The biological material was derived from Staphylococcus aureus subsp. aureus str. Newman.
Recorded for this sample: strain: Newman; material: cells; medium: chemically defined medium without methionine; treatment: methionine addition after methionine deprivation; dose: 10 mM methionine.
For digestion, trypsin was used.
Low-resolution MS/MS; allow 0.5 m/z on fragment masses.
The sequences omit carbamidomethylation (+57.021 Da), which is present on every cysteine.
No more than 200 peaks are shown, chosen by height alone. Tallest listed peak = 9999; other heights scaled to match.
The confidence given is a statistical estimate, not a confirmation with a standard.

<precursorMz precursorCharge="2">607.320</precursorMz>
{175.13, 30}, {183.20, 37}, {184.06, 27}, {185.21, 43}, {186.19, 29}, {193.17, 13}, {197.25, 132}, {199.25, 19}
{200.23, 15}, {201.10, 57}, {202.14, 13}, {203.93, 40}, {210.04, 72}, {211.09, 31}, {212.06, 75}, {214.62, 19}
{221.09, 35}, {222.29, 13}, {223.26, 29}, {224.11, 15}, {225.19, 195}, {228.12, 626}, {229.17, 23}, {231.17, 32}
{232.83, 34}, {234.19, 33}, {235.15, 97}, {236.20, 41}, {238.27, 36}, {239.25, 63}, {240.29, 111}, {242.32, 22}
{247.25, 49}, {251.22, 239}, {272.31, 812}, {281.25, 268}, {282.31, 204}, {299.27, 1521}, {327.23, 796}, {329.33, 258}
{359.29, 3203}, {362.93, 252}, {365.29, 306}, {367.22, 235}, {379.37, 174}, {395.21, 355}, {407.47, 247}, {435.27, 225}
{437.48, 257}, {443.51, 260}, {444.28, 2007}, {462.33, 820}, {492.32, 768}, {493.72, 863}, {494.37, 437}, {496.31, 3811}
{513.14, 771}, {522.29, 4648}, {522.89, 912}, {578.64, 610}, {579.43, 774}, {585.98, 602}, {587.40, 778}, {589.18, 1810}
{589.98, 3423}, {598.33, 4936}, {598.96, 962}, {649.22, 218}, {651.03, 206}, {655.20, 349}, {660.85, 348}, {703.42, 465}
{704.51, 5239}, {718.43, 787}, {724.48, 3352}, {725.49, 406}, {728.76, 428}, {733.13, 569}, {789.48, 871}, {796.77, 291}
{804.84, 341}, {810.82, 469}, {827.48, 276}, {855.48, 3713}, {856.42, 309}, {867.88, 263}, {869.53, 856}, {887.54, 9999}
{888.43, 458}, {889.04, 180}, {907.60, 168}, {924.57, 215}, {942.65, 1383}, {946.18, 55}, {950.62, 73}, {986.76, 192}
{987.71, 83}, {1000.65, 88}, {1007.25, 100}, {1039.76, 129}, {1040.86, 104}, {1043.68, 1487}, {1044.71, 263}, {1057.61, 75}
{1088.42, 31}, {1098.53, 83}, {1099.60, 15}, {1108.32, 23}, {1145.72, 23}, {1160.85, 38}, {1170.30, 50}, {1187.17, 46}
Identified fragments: 272.31 (y(2)) | 359.29 (y(3)) | 496.31 (y(4)) | 724.48 (y(6)) | 362.93 (y(6) 2+) | 887.54 (y(7)) | 444.28 (y(7) 2+) | 493.72 (y(8) 2+) | 1043.68 (y(9)) | 522.29 (y(9) 2+) | 228.12 (b(3)) | 327.23 (b(4)) | 718.43 (b(7)) | 855.48 (b(8)) | 942.65 (b(9)) | 869.53 (y(7)-H2O) | 587.40 (b(6)-H2O) | 924.57 (b(9)-H2O) | 299.27 (a(4)) | 462.33 (a(5)) | 827.48 (a(8)) | 598.33 (parent-H2O 2+) | 725.49 (y(6) isotope) | 856.42 (b(8) isotope) | 888.43 (y(7) isotope) | 1044.71 (y(9) isotope)
Candidates:
1) GLGVYDIHSPR	confident
Explained intensity: 64%
Bond coverage: 7 of 10
Protein: 5-methyltetrahydropteroyltriglutamate--homocysteine methyltransferase (metE, A6QE38)
Protein positions: 676-686
Neutral mass: 1212.625 Da
Termini: one end was not made by the enzyme
Order not shown by the fragments: G1-L2, D6-I7, P10-R11